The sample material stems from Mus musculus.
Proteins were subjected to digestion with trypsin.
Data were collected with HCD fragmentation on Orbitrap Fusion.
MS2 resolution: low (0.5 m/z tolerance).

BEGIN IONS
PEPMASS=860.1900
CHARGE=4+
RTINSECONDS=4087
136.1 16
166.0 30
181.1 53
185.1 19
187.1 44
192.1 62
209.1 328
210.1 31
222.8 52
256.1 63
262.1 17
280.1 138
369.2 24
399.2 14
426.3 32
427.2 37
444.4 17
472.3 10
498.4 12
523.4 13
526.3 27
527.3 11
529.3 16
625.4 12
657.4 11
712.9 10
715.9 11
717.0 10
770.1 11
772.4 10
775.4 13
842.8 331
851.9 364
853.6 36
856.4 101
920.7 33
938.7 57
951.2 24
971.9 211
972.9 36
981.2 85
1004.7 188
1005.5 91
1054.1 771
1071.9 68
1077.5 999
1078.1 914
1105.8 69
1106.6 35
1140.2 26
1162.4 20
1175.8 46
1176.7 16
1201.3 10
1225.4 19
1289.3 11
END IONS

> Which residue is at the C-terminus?
That is arginine (R).

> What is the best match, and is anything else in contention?
AHAFVVQQREEELQQTLQQEQNMLDRLR (near certain)

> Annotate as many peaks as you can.
a2 = 181.1, b2 = 209.1, y3 2+ = 222.8, b3 = 280.1, y3-H2O = 426.3, b4 = 427.2, b5 = 526.3, b5 isotope = 527.3, y15 2+ = 951.2, y23 3+ = 971.9, b17 2+ or y24 3+ = 1004.7, y26 3+ = 1077.5

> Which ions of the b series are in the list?
b2, b3, b4 and b5.

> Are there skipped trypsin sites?
It contains 2, located after R9 and R26.